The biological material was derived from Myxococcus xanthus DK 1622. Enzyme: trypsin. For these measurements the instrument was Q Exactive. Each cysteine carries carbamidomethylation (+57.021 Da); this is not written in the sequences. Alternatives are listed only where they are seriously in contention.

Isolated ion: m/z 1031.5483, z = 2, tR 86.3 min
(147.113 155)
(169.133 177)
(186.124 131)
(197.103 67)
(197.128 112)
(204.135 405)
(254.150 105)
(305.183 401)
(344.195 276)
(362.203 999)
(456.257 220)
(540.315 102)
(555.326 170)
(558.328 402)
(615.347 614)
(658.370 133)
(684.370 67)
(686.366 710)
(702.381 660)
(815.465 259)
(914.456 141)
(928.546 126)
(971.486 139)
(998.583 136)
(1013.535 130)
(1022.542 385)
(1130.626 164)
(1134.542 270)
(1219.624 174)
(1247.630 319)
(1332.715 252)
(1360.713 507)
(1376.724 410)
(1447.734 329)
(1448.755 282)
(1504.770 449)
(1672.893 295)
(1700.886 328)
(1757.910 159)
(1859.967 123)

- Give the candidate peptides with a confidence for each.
  GRLEVMPMGYLLSGPVGTGK
Match probability: 99%

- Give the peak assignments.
  147.11 y1, 169.13 int. PV-28, 186.12 y2-18, 197.10 b2-17, 197.13 int. PV, 204.14 y2, 254.15 int. GPV, 305.18 y3, 344.20 y4-18, 362.20 y4, 456.26 b4, 540.32 y6-18, 555.33 b5, 558.33 y6, 615.35 y7, 658.37 a6, 684.37 y8-18, 686.37 b6, 702.38 y8, 815.47 y9, 914.46 b8, 928.55 y10, 971.49 b9, 1022.54 p-18^2, 1130.63 y12-18, 1134.54 b10, 1247.63 b11, 1332.72 a12, 1360.71 b12, 1376.72 y14, 1447.73 b13, 1504.77 b14, 1672.89 a16, 1700.89 b16, 1757.91 b17

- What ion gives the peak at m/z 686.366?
  It is b6 at m/z 686.366: the first 6 residues (GRLEVM), charge 1+.

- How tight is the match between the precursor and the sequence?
  Expected m/z 1031.5448; deviation +3.4 ppm.